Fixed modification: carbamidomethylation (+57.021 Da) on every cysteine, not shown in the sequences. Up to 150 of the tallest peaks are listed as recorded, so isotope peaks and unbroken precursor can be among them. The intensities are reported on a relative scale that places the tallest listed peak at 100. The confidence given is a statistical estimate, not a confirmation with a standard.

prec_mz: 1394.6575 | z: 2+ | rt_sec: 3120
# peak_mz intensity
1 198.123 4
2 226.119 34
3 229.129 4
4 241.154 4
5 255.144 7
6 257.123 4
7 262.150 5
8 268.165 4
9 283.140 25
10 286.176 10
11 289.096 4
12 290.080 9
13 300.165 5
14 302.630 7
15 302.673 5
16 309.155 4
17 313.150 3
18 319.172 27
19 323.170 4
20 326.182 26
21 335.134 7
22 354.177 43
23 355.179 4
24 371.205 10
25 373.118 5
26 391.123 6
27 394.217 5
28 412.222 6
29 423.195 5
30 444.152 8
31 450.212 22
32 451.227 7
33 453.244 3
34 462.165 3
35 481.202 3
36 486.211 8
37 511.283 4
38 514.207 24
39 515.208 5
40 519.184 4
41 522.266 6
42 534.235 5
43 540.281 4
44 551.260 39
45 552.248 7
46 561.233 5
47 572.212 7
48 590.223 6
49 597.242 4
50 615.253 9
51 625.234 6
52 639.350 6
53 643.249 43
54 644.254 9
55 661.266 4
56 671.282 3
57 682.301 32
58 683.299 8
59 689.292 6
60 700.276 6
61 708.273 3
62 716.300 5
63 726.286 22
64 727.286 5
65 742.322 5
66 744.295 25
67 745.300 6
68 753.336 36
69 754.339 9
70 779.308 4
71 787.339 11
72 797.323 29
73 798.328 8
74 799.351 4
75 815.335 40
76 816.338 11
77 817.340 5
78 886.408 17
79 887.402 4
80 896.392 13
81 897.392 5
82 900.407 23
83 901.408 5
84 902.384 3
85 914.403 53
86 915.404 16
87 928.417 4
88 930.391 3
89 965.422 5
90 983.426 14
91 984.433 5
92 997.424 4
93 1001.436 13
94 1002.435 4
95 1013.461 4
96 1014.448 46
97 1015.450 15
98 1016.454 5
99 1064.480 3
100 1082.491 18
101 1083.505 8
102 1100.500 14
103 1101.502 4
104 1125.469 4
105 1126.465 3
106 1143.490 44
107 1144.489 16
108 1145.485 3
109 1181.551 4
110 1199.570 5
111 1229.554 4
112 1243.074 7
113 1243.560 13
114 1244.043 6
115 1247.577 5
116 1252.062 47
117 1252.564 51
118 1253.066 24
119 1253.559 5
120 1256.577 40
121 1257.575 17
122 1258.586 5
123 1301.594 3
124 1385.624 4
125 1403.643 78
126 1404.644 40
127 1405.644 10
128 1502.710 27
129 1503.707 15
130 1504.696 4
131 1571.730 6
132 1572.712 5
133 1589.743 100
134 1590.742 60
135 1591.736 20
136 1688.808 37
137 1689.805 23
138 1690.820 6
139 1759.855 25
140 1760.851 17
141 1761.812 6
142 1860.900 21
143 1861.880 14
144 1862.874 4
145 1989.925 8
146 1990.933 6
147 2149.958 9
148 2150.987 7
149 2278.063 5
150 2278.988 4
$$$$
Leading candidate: SVVPGAGACETAVSVFLENFAMTMGSR (confidence 0.99)
Monoisotopic mass: 2787.3030 Da
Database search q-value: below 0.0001
Protein match: T-complex protein 1 subunit alpha (EmuJ_000826700, A0A068YEM2)
Protein's organism: Echinococcus multilocularis
Neutral mass: 2787.300 Da
Order not fixed by the main ion series: S1-V3, P4-A6, G7-A8, S26-R27
Matched peaks:
226.119  internal PGA
257.123  internal GAGA
262.150  y2+
268.165  b3-H2O+
283.140  internal PGAG
286.176  b3+
289.096  internal GAC
290.080  internal CE
319.172  y3+
354.177  internal PGAGA
355.179  internal PGAGA M+1
450.212  y4+
462.165  internal ACET
511.283  b6+
514.207  internal PGAGAC
515.208  internal PGAGAC M+1
534.235  y5-NH3+
551.260  y5+
639.350  b8+
682.301  y6+
683.299  y6+ M+1
753.336  y7+
754.339  y7+ M+1
900.407  y8+
901.408  y8+ M+1
928.417  b10+
997.424  y9-NH3+
1014.448  y9+
1015.450  y9+ M+1
1016.454  y9+ M+2
1082.491  b12-H2O+
1100.500  b12+
1101.502  b12+ M+1
1143.490  y10+
1144.489  y10+ M+1
1145.485  y10+ M+2
1181.551  b13-H2O+
1199.570  b13+
1243.074  y24-H2O++
1243.560  y24-NH3++
1252.062  y24++
1252.564  y24++ M+1
1253.066  y24++ M+2
1253.559  y24++ M+3
1256.577  y11+
1257.575  y11+ M+1
1258.586  y11+ M+2
1385.624  y12-H2O+
1403.643  y12+
1404.644  y12+ M+1
1405.644  y12+ M+2
1502.710  y13+
1503.707  y13+ M+1
1571.730  y14-H2O+
1572.712  y14-NH3+
1589.743  y14+
1590.742  y14+ M+1
1591.736  y14+ M+2
1688.808  y15+
1689.805  y15+ M+1
1690.820  y15+ M+2
1759.855  y16+
1760.851  y16+ M+1
1860.900  y17+
1989.925  y18+
1990.933  y18+ M+1
2149.958  y19+

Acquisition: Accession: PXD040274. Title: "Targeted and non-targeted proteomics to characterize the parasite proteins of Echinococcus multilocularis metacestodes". This sample is of Echinococcus multilocularis origin. Experimental condition: material: metacestode vesicle tissue; method: nanoLC C18, Q Exactive, data-dependent label-free. Cleavage enzyme: trypsin. Spectra were acquired by HCD fragmentation.